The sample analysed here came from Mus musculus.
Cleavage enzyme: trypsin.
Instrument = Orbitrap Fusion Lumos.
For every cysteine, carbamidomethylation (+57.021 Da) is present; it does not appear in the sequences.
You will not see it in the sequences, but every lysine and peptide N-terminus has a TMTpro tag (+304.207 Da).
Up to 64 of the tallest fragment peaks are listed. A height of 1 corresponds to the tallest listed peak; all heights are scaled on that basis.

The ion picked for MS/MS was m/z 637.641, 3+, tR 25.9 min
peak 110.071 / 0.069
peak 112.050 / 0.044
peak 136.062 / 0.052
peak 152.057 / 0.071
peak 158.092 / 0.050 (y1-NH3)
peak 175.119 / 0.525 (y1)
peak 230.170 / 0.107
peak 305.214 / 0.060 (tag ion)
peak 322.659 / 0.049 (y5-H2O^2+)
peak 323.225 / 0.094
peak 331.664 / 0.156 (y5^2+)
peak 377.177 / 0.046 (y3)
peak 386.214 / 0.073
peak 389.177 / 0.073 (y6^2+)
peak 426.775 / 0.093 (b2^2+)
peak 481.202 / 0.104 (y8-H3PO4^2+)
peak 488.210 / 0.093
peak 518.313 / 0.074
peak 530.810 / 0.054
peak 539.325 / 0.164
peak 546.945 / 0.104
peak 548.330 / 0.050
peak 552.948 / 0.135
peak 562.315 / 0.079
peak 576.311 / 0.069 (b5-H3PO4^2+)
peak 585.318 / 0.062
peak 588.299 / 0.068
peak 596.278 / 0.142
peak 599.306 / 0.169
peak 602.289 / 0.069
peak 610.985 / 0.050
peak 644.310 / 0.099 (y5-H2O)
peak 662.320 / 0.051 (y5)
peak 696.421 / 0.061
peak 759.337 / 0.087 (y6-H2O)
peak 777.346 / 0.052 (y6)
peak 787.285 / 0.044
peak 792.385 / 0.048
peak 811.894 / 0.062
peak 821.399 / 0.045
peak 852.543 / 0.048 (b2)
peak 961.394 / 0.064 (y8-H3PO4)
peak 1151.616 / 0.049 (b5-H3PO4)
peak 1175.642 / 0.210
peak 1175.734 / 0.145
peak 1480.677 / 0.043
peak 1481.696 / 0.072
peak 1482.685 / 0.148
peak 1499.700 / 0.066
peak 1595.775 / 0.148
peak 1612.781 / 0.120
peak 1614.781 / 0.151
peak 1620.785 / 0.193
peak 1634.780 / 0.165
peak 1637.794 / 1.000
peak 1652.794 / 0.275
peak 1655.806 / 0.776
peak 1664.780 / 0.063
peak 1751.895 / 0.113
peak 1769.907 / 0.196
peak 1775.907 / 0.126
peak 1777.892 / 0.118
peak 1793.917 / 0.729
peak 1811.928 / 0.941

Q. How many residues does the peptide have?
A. 10 amino acid residues.

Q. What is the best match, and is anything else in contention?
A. KDS[+79.9663]DDERSDR
Posterior probability: 0.99

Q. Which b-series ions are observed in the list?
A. b2.

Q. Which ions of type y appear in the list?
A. y1, y3, y5 and y6.